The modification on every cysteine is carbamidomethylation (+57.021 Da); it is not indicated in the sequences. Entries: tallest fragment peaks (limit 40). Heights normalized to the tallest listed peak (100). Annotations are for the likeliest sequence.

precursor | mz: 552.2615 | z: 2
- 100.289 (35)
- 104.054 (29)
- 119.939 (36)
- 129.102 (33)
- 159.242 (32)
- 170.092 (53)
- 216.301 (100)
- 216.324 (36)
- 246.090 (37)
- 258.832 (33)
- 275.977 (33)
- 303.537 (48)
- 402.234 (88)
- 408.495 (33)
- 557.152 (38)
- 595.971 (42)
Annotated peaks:
  402.234 y4
  246.090 b2
  129.102 y1-H2O
  104.054 M immonium
Call: NMNLNDPSAK
Assignment confidence: 0.60
Other possibilities: none of these [0.40]
Measured neutral mass: 1102.508 Da

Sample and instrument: The biological material was derived from Anncaliia algerae. Experimental condition: material: purified polar tubes from germinated spores; extract: sequential extract: 2.5% SDS, then 2.5% SDS with 100 mM DTT. Protease: trypsin. Peptides were fragmented with HCD and the spectra were recorded on Q Exactive HF.